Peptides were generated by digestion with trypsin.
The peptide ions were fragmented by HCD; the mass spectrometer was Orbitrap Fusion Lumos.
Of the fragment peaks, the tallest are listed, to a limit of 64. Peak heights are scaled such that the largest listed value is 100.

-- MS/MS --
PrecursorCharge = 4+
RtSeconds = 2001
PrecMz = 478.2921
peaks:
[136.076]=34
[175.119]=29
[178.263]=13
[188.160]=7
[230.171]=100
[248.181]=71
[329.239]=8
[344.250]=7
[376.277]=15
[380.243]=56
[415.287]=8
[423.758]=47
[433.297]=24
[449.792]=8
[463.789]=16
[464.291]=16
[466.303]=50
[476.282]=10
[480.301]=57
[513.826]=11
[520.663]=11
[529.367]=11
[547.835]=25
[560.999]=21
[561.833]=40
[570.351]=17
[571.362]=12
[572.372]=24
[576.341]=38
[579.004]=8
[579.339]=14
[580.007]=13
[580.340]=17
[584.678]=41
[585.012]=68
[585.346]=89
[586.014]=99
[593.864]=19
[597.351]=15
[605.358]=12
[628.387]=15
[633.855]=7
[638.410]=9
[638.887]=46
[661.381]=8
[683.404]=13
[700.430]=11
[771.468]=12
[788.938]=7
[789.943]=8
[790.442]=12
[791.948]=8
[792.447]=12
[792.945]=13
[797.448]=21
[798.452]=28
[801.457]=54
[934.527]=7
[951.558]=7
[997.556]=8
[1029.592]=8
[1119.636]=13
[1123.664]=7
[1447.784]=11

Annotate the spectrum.
175.119 = y1; 951.558 = y6; 476.282 = y6++; 576.341 = y8++; 633.855 = y9++; 380.243 = b3++; 423.758 = b4++; 480.301 = b5++; 561.833 = b6++; 597.351 = b7++; 661.381 = b8++; 572.372 = y3-NH3; 700.430 = y4-NH3; 771.468 = y5-NH3; 934.527 = y6-NH3; 136.076 = Y immonium; 230.171 = whole tag

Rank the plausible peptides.
[TMT6plex]-GK[TMT6plex]DSLYAQGK[TMT6plex]R
Certainty: almost certain, 99%

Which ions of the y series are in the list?
y1, y6, y8 and y9.

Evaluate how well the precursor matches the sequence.
The theoretical m/z is 478.2911, which gives an error of +2.0 ppm.

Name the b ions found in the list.
b3, b4, b5, b6, b7 and b8.